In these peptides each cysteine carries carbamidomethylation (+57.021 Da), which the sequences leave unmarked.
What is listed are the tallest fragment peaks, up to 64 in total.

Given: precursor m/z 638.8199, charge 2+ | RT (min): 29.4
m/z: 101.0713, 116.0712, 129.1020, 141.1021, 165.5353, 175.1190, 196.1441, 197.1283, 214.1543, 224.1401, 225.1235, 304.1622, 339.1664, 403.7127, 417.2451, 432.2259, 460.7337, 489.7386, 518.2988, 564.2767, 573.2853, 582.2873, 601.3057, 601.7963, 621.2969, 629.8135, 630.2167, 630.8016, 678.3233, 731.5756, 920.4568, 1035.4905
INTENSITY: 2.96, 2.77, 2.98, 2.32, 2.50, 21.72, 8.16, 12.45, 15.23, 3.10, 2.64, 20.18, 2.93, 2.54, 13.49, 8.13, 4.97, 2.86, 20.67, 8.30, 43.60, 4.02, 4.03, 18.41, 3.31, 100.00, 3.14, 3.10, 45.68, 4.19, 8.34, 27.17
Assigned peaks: y1 (175.1190), y2 (304.1622), y3 (417.2451), y4 (518.2988), y5 (678.3233), y6 (920.4568), y6++ (460.7337), y7 (1035.4905), b2-H2O (224.1401), b2-NH3 (225.1235), b3-H2O (339.1664), b4-NH3 (582.2873), a1 (101.0713), a2 (214.1543), parent-H2O++ (629.8135)
ID: QLDK[GG]CTIER
Posterior probability: 0.99
Molecular formula: C51H89N17O19S; Monoisotopic mass: 1275.6241 Da; Matched intensity: 69%; Bonds covered: 7 of 8; From protein: MORC family CW-type zinc finger protein 3 (Morc3, F7BJB9); Neutral mass: 1275.625 Da

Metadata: The sample is from Mus musculus. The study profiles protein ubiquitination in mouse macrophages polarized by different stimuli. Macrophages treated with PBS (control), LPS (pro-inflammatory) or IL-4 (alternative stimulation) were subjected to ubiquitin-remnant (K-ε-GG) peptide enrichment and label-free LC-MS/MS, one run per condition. Cleaved with trypsin. Peptides were fragmented with HCD and the spectra were recorded on Q Exactive.